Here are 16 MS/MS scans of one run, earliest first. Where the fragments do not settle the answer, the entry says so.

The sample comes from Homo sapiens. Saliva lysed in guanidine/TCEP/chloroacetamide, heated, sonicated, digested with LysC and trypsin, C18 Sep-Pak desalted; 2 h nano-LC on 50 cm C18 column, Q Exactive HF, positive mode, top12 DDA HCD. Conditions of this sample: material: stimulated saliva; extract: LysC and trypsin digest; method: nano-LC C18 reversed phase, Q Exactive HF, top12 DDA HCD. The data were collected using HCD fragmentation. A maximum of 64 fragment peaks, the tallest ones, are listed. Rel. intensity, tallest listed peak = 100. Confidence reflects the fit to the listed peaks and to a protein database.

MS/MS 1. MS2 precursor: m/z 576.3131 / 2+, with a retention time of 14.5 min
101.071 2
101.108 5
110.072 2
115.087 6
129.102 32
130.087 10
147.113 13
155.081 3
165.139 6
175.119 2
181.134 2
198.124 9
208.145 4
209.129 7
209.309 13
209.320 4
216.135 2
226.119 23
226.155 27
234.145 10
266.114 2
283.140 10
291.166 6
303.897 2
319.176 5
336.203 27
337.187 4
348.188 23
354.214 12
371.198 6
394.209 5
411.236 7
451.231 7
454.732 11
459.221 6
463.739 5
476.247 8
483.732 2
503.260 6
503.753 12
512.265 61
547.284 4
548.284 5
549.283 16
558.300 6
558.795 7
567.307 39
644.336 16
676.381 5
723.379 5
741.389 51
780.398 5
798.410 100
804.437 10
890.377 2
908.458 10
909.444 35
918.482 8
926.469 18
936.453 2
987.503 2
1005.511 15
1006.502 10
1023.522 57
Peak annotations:
147.11 y1+
234.15 y2+
291.17 y3+
348.19 y4+
476.25 y5+
547.28 y6+
644.34 y7+
741.39 y8+
371.20 y8++
798.41 y9+
926.47 y10+
463.74 y10++
1023.52 y11+
512.27 y11++
226.16 b2+
354.21 b3+
411.24 b4+
676.38 b7+
804.44 b8+
918.48 b10+
1005.51 b11+
503.26 b11++
129.10 y1-H2O+
130.09 y1-NH3+
216.14 y2-H2O+
459.22 y5-NH3+
723.38 y8-H2O+
780.40 y9-H2O+
908.46 y10-H2O+
909.44 y10-NH3+
454.73 y10-H2O++
1006.50 y11-NH3+
503.75 y11-NH3++
208.15 b2-H2O+
209.13 b2-NH3+
336.20 b3-H2O+
337.19 b3-NH3+
394.21 b4-NH3+
451.23 b10-NH3++
987.50 b11-H2O+
101.11 a1+
567.31 prec-H2O++
155.08 int GP
198.12 int PQ-CO
226.12 int PQ
283.14 int PQG
548.28 int PQGPPA
101.07 Imm-Q
Peptide candidates:
1) KPQGPPAQGGSK, near certain, 99%

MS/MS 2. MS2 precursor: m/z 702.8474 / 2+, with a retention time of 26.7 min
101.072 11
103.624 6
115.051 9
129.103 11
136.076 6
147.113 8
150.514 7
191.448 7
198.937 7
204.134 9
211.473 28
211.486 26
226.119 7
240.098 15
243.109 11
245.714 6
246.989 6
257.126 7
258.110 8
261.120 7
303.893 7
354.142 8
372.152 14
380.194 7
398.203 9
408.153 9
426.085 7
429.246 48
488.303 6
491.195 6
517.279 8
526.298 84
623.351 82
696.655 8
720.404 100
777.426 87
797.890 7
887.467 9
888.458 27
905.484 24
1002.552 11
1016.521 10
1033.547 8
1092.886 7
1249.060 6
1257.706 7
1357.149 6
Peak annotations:
147.11 y1+
204.13 y2+
429.25 y4+
526.30 y5+
623.35 y6+
720.40 y7+
777.43 y8+
905.48 y9+
1033.55 y10+
517.28 y10++
115.05 b2+
243.11 b3+
372.15 b4+
129.10 y1-H2O+
888.46 y9-NH3+
1016.52 y10-NH3+
354.14 b4-H2O+
226.12 int PQ
257.13 int QQ
258.11 int QQ[+0.9840]
380.19 int QGPP
101.07 Imm-Q
Peptide candidates:
1) GGQQ[+0.9840]QQGPPPPQGK, very likely, 90%
2) GGQ[+0.9840]QQQGPPPPQGK, long shot, 5%
The peaks do not settle the modification site.

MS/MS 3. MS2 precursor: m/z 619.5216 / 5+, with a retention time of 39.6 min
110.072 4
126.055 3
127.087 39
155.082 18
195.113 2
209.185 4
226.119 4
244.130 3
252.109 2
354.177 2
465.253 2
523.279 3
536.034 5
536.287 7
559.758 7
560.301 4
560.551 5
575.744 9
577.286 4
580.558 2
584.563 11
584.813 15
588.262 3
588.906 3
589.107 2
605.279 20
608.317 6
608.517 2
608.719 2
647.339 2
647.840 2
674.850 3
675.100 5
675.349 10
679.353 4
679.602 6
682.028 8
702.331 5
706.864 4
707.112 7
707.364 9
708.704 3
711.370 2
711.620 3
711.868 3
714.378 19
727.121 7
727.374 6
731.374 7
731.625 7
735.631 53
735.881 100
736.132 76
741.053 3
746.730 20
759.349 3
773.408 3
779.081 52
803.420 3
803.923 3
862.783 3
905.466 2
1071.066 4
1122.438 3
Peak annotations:
803.42 y15++
682.03 y19+++
1071.07 y20++
714.38 y20+++
746.73 y21+++
779.08 y22+++
862.78 y25+++
905.47 y26+++
155.08 b2+
759.35 b8+
127.09 a2+
195.11 int PP
226.12 int PQ
252.11 int GGH
354.18 int PQQ
605.28 int PQQGGH
110.07 Imm-H
803.92 y15++ M+1
Peptide candidates:
1) GPPQQGGHPPPPQGRPQGPPQQGGHPRPPR, very likely, 90%

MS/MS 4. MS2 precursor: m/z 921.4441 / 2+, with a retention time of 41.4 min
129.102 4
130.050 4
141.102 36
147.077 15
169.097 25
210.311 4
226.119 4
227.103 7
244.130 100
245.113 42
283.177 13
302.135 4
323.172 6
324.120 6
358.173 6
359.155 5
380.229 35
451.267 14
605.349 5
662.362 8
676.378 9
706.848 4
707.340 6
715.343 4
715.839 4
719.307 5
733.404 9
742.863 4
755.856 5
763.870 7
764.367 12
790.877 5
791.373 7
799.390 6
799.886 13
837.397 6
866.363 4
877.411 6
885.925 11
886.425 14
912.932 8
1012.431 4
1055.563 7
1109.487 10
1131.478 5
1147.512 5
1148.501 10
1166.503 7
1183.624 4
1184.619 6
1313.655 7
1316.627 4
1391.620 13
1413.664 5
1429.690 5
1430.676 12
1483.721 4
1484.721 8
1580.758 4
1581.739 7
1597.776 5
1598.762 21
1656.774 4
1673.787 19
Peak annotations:
147.08 y1+
244.13 y2+
358.17 y3+
1012.43 y9+
1109.49 y10+
1166.50 y11+
1391.62 y13+
1673.79 y16+
837.40 y16++
885.93 y17++
169.10 b2+
323.17 b4+
451.27 b5+
676.38 b7+
733.40 b8+
1055.56 b11+
1313.66 b13+
1484.72 b15+
742.86 b15++
1598.76 b16+
799.89 b16++
130.05 y1-NH3+
226.12 y2-H2O+
227.10 y2-NH3+
1148.50 y11-H2O+
1656.77 y16-NH3+
877.41 y17-NH3++
1580.76 b16-H2O+
1581.74 b16-NH3+
790.88 b16-H2O++
791.37 b16-NH3++
141.10 a2+
912.93 prec-NH3++
283.18 int PGK
380.23 int PPGK
886.43 y17++ M+1
Peptide candidates:
1) APPGKPQGPPQQ[+0.9840]EGNNPQ, very likely, 90%
2) APPGKPQGPPQQEGN[+0.9840]NPQ, long shot, 5%
The peaks do not settle the modification site.

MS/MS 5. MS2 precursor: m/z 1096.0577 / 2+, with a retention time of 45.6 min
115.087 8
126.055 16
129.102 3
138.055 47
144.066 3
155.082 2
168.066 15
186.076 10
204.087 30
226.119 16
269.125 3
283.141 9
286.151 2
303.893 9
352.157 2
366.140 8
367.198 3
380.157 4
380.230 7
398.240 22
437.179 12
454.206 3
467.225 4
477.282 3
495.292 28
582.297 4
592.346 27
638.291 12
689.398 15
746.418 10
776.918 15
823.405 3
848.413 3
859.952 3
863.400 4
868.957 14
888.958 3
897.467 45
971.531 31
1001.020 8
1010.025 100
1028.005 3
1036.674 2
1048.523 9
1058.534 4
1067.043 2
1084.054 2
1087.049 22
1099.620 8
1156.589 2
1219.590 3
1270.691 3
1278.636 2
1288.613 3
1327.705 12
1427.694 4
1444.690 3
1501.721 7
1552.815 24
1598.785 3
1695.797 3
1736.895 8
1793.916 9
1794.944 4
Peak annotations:
398.24 y4+
495.29 y5+
592.35 y6+
689.40 y7+
746.42 y8+
971.53 y10+
1099.62 y11+
1270.69 y13+
1327.71 y14+
1552.82 y16+
776.92 y16++
1736.90 y18+
868.96 y18++
1793.92 y19+
897.47 y19++
1010.03 y21++
1067.04 y22++
269.13 b3+
454.21 b5+
638.29 b7+
863.40 b9+
1219.59 b13+
1444.69 b15+
1501.72 b16+
1598.79 b17+
1695.80 b18+
848.41 b18++
129.10 y1-H2O+
380.23 y4-H2O+
859.95 y18-H2O++
888.96 y19-NH3++
1001.02 y21-H2O++
1058.53 y22-NH3++
380.16 b4-NH3+
437.18 b5-NH3+
1087.05 prec-NH3++
155.08 int GP
226.12 int PQ
283.14 int PQG
467.23 int PQGPS
582.30 int PQGGNK
Peptide candidates:
1) GNPQGPSPQGGNKPQGPPPPPGK via the M+1 peak, very likely, 90%

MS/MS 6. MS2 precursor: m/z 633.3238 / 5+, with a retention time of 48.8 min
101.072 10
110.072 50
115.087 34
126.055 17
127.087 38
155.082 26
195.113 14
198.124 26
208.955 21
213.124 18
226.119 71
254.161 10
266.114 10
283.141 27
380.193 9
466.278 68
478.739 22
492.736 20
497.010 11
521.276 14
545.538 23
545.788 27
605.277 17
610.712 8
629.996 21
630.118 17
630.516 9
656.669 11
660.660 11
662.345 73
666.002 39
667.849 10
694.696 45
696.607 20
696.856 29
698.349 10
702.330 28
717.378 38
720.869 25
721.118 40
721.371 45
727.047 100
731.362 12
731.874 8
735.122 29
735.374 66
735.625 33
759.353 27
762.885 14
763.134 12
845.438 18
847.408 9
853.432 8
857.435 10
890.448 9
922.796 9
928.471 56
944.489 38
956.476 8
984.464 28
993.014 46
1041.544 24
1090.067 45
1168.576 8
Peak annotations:
213.12 y2+
466.28 y4+
717.38 y7+
845.44 y8+
944.49 y18++
630.00 y18+++
993.01 y19++
662.35 y19+++
1041.54 y20++
694.70 y20+++
1090.07 y21++
727.05 y21+++
853.43 y25+++
928.47 y27+++
226.12 b2+
283.14 b3+
380.19 b4+
847.41 b9+
984.46 b10+
492.74 b10++
857.44 b17++
666.00 b20+++
698.35 b21+++
195.11 y2-H2O+
956.48 y9-NH3+
478.74 y9-NH3++
266.11 b3-NH3+
198.12 a2+
127.09 int GP-CO
155.08 int GP
254.16 int RP
605.28 int PQQGGH
101.07 Imm-Q
110.07 Imm-H
Peptide candidates:
1) PQGPPQQGGHPPPPQGRPQGPPQQGGHPRPP, near certain, 99%

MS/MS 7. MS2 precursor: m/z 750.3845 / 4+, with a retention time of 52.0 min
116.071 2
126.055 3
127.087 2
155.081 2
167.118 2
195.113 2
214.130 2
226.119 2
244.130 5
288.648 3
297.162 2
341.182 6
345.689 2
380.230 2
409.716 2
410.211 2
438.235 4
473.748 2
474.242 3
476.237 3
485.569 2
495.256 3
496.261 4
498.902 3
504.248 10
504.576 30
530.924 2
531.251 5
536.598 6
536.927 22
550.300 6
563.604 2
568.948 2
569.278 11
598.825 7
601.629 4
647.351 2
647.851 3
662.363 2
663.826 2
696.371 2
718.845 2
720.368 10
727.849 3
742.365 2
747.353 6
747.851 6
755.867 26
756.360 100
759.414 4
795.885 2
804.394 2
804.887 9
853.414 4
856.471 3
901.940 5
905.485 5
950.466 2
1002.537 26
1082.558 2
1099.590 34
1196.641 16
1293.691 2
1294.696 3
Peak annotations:
244.13 y2+
341.18 y3+
438.24 y4+
495.26 y5+
720.37 y7+
905.49 y9+
1002.54 y10+
1099.59 y11+
550.30 y11++
1196.64 y12+
598.83 y12++
1293.69 y13+
647.35 y13++
214.13 b2+
496.26 b5+
297.16 b6++
345.69 b7++
409.72 b8++
473.75 b9++
663.83 b13++
727.85 b14++
485.57 b14+++
756.36 b15++
504.58 b15+++
804.89 b16++
536.93 b16+++
853.41 b17++
569.28 b17+++
901.94 b18++
601.63 b18+++
950.47 b19++
226.12 y2-H2O+
1082.56 y11-NH3+
288.65 b6-NH3++
718.85 b14-H2O++
747.35 b15-H2O++
747.85 b15-NH3++
795.89 b16-H2O++
127.09 int GP-CO
155.08 int GP
167.12 int PP-CO
195.11 int PP
380.23 int PPGK
647.85 y13++ M+1
1294.70 y13+ M+1
Peptide candidates:
1) GRPQGPPQQGGHQ[+0.9840]QGPPPPPPGKPQGPPPQ, long shot, 35%
2) GRPQGPPQ[+0.9840]QGGHQQGPPPPPPGKPQGPPPQ, long shot, 25%
3) GRPQGPPQQ[+0.9840]GGHQQGPPPPPPGKPQGPPPQ, long shot, 25%
4) GRPQGPPQQGGHQQ[+0.9840]GPPPPPPGKPQGPPPQ, long shot, 10%
The peaks do not settle the modification site.

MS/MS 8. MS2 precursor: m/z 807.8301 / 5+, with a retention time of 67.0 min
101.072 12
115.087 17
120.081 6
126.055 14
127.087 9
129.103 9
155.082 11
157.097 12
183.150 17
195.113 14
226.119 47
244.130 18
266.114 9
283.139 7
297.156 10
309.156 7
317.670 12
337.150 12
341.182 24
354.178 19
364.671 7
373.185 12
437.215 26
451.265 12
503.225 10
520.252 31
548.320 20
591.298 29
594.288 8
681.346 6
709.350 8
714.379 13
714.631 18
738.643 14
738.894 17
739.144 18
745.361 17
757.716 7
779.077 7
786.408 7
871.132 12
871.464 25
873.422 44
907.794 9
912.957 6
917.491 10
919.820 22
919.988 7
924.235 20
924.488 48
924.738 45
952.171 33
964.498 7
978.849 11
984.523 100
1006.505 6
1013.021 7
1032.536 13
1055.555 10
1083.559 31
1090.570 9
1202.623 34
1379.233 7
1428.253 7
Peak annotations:
244.13 y2+
341.18 y3+
964.50 y18++
1013.02 y19++
1202.62 y23++
1379.23 y27++
919.82 y27+++
952.17 y28+++
984.52 y29+++
195.11 b2+
520.25 b6+
745.36 b8+
873.42 b9+
1083.56 b11+
226.12 y2-H2O+
503.23 b6-NH3+
919.99 b19-NH3++
283.14 int PQG
309.16 int PPGG
354.18 int PQQ
437.22 int PPQGG
451.27 int PPAGK
548.32 int PPPAGK
101.07 Imm-Q
Peptide candidates:
1) PPPGGNPQQPLPPPAGKPQGPPPPPQGGRPHRPPQGQPPQ via the M+1 peak, very likely, 90%

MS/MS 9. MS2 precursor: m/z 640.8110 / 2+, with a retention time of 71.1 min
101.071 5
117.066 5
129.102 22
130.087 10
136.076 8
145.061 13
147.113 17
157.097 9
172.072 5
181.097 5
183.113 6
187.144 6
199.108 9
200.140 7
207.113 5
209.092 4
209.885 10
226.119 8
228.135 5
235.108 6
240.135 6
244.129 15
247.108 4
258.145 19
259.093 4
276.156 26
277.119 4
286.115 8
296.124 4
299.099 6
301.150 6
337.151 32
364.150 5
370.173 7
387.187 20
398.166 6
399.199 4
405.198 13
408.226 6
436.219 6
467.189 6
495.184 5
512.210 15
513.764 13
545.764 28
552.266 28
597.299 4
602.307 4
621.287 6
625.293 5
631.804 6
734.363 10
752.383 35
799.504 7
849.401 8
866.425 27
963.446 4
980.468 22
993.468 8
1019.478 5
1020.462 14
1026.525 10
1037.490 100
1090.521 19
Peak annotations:
147.11 y1+
276.16 y2+
405.20 y3+
552.27 y4+
752.38 y6+
866.43 y7+
980.47 y8+
1037.49 y9+
597.30 y11++
145.06 b2+
244.13 b3+
301.15 b4+
129.10 y1-H2O+
130.09 y1-NH3+
258.15 y2-H2O+
387.19 y3-H2O+
621.29 y5-H2O+
849.40 y7-NH3+
963.45 y8-NH3+
1019.48 y9-H2O+
1020.46 y9-NH3+
226.12 b3-H2O+
398.17 b5-NH3+
512.21 b6-NH3+
625.29 b7-NH3+
117.07 a2+
631.80 prec-H2O++
157.10 int GV
172.07 int GN
200.14 int NI-CO
207.11 int SF-CO
228.14 int NI
235.11 int SF
259.09 int EE
277.12 int FE
286.12 int GNN
364.15 int SFE
399.20 int GNNI
Peptide candidates:
1) SGVGNNISFEEK, near certain, 99%

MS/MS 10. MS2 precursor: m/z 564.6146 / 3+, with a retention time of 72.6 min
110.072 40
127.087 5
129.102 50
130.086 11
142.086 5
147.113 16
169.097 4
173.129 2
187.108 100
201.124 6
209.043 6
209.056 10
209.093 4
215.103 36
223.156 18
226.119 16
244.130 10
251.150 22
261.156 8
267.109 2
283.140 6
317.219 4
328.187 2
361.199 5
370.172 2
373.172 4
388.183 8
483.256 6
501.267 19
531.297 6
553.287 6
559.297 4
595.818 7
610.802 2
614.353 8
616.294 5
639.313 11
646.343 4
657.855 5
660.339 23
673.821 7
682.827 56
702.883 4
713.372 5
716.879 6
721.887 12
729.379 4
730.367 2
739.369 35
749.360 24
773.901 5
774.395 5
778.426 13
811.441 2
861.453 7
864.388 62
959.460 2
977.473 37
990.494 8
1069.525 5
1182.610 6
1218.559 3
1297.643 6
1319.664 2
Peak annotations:
147.11 y1+
317.22 y3+
749.36 y7+
864.39 y8+
977.47 y9+
553.29 y10++
610.80 y11++
639.31 y12++
682.83 y13++
739.37 y14++
215.10 b2+
328.19 b3+
129.10 y1-H2O+
130.09 y1-NH3+
201.12 y4-NH3++
959.46 y9-H2O+
673.82 y13-H2O++
730.37 y14-H2O++
187.11 a2+
244.13 int DK
373.17 int ISGD
388.18 int SGDK
Peptide candidates:
1) DVISGDKIN[+0.9840]GNC[+57.0215]TGIK, near certain, 99%

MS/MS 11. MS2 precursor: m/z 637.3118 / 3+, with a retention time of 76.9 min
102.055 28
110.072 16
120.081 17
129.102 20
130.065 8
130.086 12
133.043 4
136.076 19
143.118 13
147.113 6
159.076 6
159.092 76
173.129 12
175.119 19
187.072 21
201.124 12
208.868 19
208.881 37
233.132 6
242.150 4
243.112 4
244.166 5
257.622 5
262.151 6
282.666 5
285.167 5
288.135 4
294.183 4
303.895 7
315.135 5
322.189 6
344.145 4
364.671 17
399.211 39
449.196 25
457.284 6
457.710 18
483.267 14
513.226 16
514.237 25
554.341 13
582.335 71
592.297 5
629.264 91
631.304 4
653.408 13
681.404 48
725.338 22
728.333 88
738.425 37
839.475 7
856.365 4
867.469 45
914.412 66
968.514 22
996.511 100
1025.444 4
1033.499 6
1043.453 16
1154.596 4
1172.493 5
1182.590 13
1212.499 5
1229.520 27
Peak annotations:
175.12 y1+
262.15 y2+
399.21 y3+
514.24 y4+
257.62 y4++
629.26 y5+
315.14 y5++
728.33 y6+
364.67 y6++
914.41 y7+
457.71 y7++
1043.45 y8+
1172.49 y9+
1229.52 y10+
285.17 b2+
483.27 b4+
582.34 b5+
681.40 b6+
738.43 b7+
867.47 b8+
996.51 b9+
1182.59 b10+
449.20 y7-NH3++
1025.44 y8-H2O+
513.23 y8-H2O++
1212.50 y10-NH3+
233.13 b4-H2O++
282.67 b5-H2O++
554.34 a5+
653.41 a6+
839.48 a8+
968.51 a9+
1154.60 a10+
631.30 prec-H2O+++
159.08 int GE-CO
173.13 int TV-CO
187.07 int GE
201.12 int TV
102.06 Imm-E
110.07 Imm-H
159.09 Imm-W
Peptide candidates:
1) RQPTVVGEEWVDDHSR, near certain, 99%

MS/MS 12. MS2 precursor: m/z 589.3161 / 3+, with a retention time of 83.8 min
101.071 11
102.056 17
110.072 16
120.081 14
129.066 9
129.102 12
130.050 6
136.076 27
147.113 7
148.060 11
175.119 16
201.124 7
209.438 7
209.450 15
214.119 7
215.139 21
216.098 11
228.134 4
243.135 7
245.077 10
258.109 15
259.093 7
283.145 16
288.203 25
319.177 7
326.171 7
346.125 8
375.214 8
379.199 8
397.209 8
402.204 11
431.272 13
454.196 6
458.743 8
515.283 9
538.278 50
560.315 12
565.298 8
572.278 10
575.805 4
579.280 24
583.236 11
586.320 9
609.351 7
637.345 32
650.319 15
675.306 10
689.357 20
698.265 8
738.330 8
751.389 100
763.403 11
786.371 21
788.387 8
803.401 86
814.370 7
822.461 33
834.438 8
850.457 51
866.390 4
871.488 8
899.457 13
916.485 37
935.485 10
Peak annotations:
147.11 y1+
431.27 y3+
560.32 y4+
689.36 y5+
803.40 y6+
402.20 y6++
916.49 y7+
458.74 y7++
565.30 y9++
375.21 b3+
538.28 b4+
637.35 b5+
319.18 b5++
751.39 b6+
850.46 b7+
129.10 y1-H2O+
786.37 y6-NH3+
899.46 y7-NH3+
609.35 a5+
822.46 a7+
214.12 int VN
228.13 int LN
258.11 int EQ
259.09 int EE
101.07 Imm-Q
102.06 Imm-E
120.08 Imm-F
136.08 Imm-Y
Peptide candidates:
1) RAFYVNVLNEEQRK, near certain, 99%

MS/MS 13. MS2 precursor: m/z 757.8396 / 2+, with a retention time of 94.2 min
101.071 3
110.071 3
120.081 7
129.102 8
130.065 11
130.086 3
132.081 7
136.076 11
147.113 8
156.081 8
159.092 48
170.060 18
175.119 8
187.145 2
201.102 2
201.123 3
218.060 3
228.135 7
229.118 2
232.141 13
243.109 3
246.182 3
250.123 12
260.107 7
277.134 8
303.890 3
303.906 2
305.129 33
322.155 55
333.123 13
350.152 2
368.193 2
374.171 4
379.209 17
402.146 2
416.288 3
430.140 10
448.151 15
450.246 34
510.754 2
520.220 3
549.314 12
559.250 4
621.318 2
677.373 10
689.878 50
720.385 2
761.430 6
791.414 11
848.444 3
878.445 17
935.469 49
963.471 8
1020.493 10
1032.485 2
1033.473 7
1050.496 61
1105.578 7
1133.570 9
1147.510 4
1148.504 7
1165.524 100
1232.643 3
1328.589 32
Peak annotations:
175.12 y1+
232.14 y2+
379.21 y3+
450.25 y4+
549.31 y5+
677.37 y6+
791.41 y7+
878.45 y8+
935.47 y9+
1050.50 y10+
1165.52 y11+
1328.59 y12+
350.15 b2+
1032.49 y10-H2O+
1033.47 y10-NH3+
1147.51 y11-H2O+
1148.50 y11-NH3+
322.16 a2+
228.14 int QV
243.11 int NQ
101.07 Imm-Q
120.08 Imm-F
136.08 Imm-Y
159.09 Imm-W
Peptide candidates:
1) WYDN[+0.9840]GSNQVAFGR, near certain, 99%

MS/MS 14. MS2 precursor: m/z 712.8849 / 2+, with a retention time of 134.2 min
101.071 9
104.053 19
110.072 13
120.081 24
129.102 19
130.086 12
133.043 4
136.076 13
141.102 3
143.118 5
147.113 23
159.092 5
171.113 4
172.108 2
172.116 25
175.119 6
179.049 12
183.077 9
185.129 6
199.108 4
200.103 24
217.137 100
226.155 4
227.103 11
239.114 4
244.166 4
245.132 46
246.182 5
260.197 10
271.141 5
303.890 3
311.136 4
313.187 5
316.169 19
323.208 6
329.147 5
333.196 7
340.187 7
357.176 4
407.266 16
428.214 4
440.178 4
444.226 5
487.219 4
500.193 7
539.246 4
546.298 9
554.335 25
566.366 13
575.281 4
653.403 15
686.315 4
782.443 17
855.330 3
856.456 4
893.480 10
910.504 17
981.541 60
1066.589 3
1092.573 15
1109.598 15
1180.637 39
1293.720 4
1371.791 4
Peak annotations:
147.11 y1+
260.20 y2+
407.27 y3+
554.34 y4+
653.40 y5+
782.44 y6+
910.50 y7+
981.54 y8+
1109.60 y9+
1180.64 y10+
1293.72 y11+
245.13 b2+
316.17 b3+
444.23 b4+
129.10 y1-H2O+
130.09 y1-NH3+
893.48 y7-NH3+
1092.57 y9-NH3+
546.30 y9-H2O++
217.14 a2+
172.11 int AQ-CO
185.13 int LA
200.10 int AQ
271.14 int AQA
311.14 int AQE-H2O
313.19 int LAQ
329.15 int AQE
357.18 int QEV
428.21 int AQEV
101.07 Imm-Q
104.05 Imm-M
120.08 Imm-F
Peptide candidates:
1) MLAQAQEVFFLK, near certain, 99%

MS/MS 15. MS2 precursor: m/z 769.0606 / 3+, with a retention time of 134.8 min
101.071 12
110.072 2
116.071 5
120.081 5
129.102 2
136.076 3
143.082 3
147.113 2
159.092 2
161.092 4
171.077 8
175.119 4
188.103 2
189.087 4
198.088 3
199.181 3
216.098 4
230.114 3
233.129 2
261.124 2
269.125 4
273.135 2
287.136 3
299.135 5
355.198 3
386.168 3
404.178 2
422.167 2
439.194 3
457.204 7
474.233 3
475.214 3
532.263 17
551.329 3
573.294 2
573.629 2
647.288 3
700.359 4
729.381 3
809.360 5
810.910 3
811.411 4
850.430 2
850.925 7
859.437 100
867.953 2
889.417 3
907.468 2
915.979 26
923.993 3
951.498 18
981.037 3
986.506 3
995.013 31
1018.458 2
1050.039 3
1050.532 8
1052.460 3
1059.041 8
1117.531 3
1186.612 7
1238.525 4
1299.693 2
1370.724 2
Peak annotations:
175.12 y1+
532.26 y4+
647.29 y5+
889.42 y7+
1018.46 y8+
1117.53 y9+
729.38 y12++
810.91 y13++
859.44 y14++
915.98 y15++
951.50 y16++
995.01 y17++
1059.04 y18++
189.09 b2+
404.18 b4+
475.21 b5+
850.43 y14-H2O++
850.93 y14-NH3++
907.47 y15-NH3++
986.51 y17-NH3++
1050.04 y18-H2O++
1050.53 y18-NH3++
171.08 b2-H2O+
299.14 b3-H2O+
386.17 b4-H2O+
457.20 b5-H2O+
700.36 b13-NH3++
161.09 a2+
188.10 int QS-CO
198.09 int QS-H2O
216.10 int QS
230.11 int TQ
233.13 int PY-CO
261.12 int PY
269.13 int QSA-H2O
287.14 int QSA
101.07 Imm-Q
136.08 Imm-Y
159.09 Imm-W
811.41 y13++ M+1
Peptide candidates:
1) STQSAIPYALRVELEDWNGR, near certain, 99%

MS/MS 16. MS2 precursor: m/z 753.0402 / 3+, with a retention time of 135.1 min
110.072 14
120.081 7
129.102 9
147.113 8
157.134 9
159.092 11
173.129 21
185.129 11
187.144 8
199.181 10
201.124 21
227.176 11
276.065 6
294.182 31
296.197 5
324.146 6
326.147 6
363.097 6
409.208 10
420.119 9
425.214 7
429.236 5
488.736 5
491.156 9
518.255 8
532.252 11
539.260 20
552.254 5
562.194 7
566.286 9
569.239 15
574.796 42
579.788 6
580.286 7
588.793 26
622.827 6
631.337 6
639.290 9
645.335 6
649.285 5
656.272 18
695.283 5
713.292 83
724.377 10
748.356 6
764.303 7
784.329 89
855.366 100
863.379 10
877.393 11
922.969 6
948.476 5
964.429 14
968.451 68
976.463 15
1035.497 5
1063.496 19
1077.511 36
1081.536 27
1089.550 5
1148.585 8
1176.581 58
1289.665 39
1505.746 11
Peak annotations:
147.11 y1+
294.18 y2+
409.21 y3+
569.24 y4+
656.27 y5+
713.29 y6+
784.33 y7+
855.37 y8+
968.45 y9+
1081.54 y10+
1505.75 y14+
201.12 b2+
429.24 b4+
425.21 b7++
1077.51 b9+
539.26 b9++
1176.58 b10+
588.79 b10++
1289.67 b11+
645.34 b11++
129.10 y1-H2O+
695.28 y6-H2O+
296.20 b3-H2O+
579.79 b10-H2O++
580.29 b10-NH3++
173.13 a2+
1148.59 a10+
157.13 int LA-CO
185.13 int LA
199.18 int LL-CO
227.18 int LL
276.07 int C[+57.0215]D
324.15 int WH
326.15 int PNN
363.10 int SC[+57.0215]D
420.12 int GSC[+57.0215]D
552.25 int LDWH
110.07 Imm-H
120.08 Imm-F
159.09 Imm-W
Peptide candidates:
1) LSLDWHPNNVLLAAGSC[+57.0215]DFK, near certain, 99%